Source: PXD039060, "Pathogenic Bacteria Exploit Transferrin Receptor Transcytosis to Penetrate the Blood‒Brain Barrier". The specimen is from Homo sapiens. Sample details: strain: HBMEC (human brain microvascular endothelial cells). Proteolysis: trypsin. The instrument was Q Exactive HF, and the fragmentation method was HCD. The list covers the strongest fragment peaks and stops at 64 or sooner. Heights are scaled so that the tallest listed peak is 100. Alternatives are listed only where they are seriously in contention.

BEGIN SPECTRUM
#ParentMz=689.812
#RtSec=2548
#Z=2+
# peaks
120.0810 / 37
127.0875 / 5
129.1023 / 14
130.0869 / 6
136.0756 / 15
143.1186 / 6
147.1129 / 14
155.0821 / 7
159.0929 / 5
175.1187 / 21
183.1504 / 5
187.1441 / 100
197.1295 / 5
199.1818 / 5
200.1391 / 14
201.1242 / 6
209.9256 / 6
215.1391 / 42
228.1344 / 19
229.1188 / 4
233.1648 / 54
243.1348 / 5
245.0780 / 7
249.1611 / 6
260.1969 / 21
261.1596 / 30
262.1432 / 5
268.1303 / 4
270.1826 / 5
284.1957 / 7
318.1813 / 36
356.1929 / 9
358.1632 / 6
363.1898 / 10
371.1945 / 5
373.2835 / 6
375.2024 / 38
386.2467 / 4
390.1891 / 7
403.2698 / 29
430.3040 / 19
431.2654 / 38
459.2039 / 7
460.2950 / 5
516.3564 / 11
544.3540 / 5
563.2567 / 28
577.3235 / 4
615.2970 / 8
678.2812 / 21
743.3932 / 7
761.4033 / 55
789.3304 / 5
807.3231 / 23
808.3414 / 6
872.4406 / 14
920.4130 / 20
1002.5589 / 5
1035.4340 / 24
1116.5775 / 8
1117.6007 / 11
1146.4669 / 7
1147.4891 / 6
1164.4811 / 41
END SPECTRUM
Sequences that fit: {"TLEDLEDSWDR": "99%"}
Theoretical neutral mass: 1377.6048 Da
Bonds covered: 7 of 10
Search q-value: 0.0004
Source protein: Pre-mRNA-processing-splicing factor 8 (PRPF8, Q6P2Q9)
Organism: Homo sapiens
Termini: one end was not made by the enzyme
Order not shown by the fragments: T1-L2, S8-D10
Peaks accounted for: a2 at 187.1441; b2 at 215.1391; y9 at 1164.4811; y4 at 563.2567; y8 at 1035.4340; y6 at 807.3231; y1 at 175.1187; y5 at 678.2812; y7 at 920.4130; y9-H2O at 1146.4669; b4 at 459.2039; internal LED at 358.1632; immonium W at 159.0929; b2-H2O at 197.1295